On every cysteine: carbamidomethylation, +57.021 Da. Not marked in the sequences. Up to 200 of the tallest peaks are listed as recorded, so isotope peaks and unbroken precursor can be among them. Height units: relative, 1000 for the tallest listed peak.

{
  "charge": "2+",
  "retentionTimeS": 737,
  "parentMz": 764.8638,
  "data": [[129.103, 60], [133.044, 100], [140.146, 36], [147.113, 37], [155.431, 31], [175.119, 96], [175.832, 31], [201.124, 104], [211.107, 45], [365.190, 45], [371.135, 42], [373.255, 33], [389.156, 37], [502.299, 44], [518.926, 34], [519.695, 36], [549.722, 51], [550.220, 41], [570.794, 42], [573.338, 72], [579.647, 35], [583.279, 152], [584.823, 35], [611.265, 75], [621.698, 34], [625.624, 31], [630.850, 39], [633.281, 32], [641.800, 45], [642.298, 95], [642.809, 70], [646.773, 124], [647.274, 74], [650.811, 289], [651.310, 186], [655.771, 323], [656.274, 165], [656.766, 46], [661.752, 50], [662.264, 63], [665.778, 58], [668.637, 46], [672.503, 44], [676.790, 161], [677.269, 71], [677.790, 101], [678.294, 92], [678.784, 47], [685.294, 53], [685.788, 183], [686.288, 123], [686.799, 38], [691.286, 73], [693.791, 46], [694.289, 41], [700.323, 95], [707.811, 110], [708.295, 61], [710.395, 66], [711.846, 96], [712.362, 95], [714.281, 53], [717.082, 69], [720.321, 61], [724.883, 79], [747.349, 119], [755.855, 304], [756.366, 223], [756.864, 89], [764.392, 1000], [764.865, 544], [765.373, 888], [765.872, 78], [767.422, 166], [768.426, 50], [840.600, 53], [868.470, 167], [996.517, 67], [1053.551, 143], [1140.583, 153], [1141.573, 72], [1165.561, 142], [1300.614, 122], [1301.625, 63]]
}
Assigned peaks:
- 133.044: imm C(cam)
- 175.119: y1
- 201.124: a2
- 211.107: b2-H2O
- 371.135: b3-H2O
- 373.255: y3
- 389.156: b3
- 502.299: y4
- 570.794: y11 2+
- 573.338: y5
- 641.800: y12-H2O 2+
- 642.298: y12-NH3 2+
- 650.811: y12 2+
- 651.310: y12 2+ isotope
- 710.395: y6
- 755.855: prec-H2O 2+
- 764.865: prec 2+
- 765.373: prec 2+ isotope
- 765.872: prec 2+ 2nd isotope
- 767.422: y7
- 768.426: y7 isotope
- 868.470: y8
- 996.517: y9
- 1053.551: y10
- 1140.583: y11
- 1300.614: y12
- 1301.625: y12 isotope
First choice: EVCSGQTGHAEVVR - high, 99%
Mods: only the fixed ones
Formula: C61H101N21O23S
Calculated mass: 1527.7100 Da
Precursor mass error: +2.0 ppm
Matched intensity: 43%
Cleavages seen: 11 of 13
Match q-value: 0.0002
Precursor neutral mass: 1527.713 Da
Residues the ladder does not order: E1-V2

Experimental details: The protease used was trypsin. Precursors were fragmented using HCD; instrument: LTQ Orbitrap Elite.